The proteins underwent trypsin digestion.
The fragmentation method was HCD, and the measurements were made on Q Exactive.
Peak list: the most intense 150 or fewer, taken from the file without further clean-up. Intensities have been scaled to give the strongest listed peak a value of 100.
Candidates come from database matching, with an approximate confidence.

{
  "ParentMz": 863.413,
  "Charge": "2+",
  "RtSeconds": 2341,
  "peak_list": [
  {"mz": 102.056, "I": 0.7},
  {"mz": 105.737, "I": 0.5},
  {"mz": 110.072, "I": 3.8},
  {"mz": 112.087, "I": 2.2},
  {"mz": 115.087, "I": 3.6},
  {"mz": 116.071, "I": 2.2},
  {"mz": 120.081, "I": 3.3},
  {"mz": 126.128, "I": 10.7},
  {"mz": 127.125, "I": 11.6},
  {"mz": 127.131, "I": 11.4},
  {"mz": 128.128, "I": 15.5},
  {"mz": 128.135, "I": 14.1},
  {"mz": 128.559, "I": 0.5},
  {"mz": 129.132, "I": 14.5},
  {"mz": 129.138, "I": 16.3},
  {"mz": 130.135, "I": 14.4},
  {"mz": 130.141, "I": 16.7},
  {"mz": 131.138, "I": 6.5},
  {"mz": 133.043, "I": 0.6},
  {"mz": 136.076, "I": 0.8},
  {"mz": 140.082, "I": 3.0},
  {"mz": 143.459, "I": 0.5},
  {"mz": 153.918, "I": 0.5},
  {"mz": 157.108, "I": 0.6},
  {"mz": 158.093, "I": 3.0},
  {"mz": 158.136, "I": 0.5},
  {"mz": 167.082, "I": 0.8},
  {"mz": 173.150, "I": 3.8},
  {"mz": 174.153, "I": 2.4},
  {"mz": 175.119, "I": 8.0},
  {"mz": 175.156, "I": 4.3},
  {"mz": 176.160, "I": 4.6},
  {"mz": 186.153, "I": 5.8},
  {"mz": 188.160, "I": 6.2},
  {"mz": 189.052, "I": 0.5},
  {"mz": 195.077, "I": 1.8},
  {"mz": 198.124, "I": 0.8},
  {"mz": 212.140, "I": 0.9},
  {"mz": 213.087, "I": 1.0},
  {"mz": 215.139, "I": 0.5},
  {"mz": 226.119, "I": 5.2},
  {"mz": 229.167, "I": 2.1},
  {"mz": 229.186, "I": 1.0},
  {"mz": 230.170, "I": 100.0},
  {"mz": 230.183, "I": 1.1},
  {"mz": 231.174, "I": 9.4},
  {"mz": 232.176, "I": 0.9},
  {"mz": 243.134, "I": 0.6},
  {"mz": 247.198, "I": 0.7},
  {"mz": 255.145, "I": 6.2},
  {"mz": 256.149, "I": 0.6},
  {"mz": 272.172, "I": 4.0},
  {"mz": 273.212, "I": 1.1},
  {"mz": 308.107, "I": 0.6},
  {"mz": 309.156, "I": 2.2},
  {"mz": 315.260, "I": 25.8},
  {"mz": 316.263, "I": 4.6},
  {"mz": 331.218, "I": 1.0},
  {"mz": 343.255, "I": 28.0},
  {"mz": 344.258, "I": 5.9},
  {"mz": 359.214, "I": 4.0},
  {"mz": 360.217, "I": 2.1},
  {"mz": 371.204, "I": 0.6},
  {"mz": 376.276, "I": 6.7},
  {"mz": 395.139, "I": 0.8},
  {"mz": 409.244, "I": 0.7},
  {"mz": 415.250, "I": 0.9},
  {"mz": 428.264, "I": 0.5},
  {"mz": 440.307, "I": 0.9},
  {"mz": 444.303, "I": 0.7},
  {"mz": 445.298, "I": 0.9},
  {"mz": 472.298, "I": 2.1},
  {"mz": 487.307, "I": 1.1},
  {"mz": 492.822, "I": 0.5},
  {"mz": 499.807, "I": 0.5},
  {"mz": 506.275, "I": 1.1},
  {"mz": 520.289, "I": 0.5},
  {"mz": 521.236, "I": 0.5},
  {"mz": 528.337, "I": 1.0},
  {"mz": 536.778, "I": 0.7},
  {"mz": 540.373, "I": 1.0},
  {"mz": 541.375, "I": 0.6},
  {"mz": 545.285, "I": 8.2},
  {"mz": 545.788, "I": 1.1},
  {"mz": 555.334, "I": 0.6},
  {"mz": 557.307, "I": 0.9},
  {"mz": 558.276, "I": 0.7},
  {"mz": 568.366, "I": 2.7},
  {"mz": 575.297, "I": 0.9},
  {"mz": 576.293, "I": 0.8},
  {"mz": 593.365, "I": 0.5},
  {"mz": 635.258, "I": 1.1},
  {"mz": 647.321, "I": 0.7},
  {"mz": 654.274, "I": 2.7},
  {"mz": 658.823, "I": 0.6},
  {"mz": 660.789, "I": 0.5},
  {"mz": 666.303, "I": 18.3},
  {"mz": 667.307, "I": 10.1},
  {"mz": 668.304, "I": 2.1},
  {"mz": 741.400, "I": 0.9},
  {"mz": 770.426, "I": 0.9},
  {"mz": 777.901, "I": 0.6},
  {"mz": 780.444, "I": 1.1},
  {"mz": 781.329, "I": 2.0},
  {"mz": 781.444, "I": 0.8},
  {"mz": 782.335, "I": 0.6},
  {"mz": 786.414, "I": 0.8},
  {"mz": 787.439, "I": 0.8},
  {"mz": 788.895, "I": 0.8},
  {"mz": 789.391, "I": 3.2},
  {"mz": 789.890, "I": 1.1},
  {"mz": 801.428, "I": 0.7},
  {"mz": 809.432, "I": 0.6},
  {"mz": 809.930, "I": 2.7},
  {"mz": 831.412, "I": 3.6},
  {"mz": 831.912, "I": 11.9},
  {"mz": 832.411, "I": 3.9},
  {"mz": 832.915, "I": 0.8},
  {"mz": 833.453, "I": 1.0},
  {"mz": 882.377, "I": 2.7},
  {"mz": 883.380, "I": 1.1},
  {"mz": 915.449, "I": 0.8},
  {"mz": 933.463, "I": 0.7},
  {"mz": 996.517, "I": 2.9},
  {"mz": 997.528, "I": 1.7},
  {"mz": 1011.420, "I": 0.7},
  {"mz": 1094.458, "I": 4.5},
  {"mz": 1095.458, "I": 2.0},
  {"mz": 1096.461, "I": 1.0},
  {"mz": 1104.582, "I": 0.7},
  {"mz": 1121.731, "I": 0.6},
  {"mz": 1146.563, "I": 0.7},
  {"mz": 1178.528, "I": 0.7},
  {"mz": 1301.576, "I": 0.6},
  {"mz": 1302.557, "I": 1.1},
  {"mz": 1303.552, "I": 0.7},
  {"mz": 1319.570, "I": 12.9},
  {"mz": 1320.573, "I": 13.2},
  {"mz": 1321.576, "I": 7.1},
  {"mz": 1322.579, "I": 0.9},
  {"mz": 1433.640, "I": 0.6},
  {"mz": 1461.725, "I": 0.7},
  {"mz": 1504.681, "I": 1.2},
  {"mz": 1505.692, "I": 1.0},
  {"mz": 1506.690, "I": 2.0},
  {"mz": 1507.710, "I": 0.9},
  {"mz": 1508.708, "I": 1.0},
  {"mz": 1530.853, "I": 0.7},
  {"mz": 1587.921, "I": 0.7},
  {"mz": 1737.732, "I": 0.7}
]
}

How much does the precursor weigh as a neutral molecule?
First m/z − 1.00728, then × 2: 1724.811 Da.

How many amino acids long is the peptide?
Residue count: 12.

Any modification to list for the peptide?
Yes. The peptide carries the following: a TMT 6/10/11-plex tag on the N-terminus, oxidation on M4 and carbamidomethylation on C8.

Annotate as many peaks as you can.
175.12 [y1 +R]; 272.17 [y2 +P]; 506.28 [y4 +FS]; 666.30 [y5 +C(+57.02)]; 781.33 [y6 +D]; 882.38 [y7 +T]; 1011.42 [y8 +E]; 343.26 [b1 +(+229.16)-L]; 440.31 [b2 +P]; 568.37 [b3 +Q]; 157.11 [y1-H2O]; 158.09 [y1-NH3]; 255.15 [y2-NH3]; 1094.46 [y9-CH4SO]; 1319.57 [y11-CH4SO]; 780.44 [b5-CH4SO]; 996.52 [b7-CH4SO]; 315.26 [a1]; 540.37 [a3]; 831.41 [p-CH4SO++]; 395.14 [internal C(+57.02)FS]; 102.06 [immonium E]; 112.09 [immonium R-NH3]; 120.08 [immonium F]; 133.04 [immonium C(cam)]; 230.17 [whole tag]; 126.13 [reporter]; 127.13 [reporter]; 127.13 [reporter]; 128.13 [reporter]; 128.14 [reporter]; 129.13 [reporter]; 129.14 [reporter]; 130.14 [reporter]; 130.14 [reporter]; 131.14 [reporter]; 231.17 [whole tag isotope]; 232.18 [whole tag 2nd isotope]; 256.15 [y2-NH3 isotope]; 316.26 [a1 isotope]; 344.26 [b1 isotope]; 541.38 [a3 isotope]; 667.31 [y5 isotope]; 668.30 [y5 2nd isotope]; 781.44 [b5-CH4SO isotope]; 782.34 [y6 isotope]; 883.38 [y7 isotope]; 997.53 [b7-CH4SO isotope]; 1095.46 [y9-CH4SO isotope]; 1096.46 [y9-CH4SO 2nd isotope]; 1320.57 [y11-CH4SO isotope]; 1321.58 [y11-CH4SO 2nd isotope]; 1322.58 [y11-CH4SO 3rd isotope]

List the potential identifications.
* (+229.16)-LPQM(+15.99)ETDC(+57.02)FSPR | confident

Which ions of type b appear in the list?
b1, b2 and b3.

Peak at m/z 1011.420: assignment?
Ion y8 is the peak at m/z 1011.420: the last 8 residues (ETDCFSPR), charge 1+.